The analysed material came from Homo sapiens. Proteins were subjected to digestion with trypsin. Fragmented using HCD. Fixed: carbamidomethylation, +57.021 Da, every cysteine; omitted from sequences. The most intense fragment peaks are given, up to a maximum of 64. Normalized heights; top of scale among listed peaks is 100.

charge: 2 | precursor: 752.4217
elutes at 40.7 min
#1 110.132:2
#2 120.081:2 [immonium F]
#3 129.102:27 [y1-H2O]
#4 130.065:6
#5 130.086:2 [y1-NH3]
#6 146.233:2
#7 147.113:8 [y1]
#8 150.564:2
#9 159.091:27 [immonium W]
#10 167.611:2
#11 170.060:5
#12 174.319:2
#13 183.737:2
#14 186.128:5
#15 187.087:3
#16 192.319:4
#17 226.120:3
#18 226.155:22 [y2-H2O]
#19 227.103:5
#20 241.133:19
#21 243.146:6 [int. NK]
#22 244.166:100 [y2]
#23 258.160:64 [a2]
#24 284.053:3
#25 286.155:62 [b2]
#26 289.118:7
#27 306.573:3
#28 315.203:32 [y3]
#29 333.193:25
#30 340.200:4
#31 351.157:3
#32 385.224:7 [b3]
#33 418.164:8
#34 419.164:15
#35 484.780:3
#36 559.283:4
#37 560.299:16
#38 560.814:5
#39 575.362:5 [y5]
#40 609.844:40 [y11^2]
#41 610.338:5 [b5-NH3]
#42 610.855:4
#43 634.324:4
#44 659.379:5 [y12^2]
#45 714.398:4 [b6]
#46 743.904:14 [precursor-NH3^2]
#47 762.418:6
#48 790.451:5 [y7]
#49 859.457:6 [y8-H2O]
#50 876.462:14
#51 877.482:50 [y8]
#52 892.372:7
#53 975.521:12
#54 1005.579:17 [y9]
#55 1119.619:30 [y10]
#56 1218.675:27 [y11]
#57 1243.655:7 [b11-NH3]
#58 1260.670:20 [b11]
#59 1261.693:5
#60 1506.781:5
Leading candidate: WVVNKSSQFLAPK (prob. 0.99)
PTMs: none
Elemental formula: C71H110N18O18
Calculated monoisotopic mass: 1502.8245 Da
Share of listed intensity explained: 73%
Order taken from the database: S7-Q8, F9-L10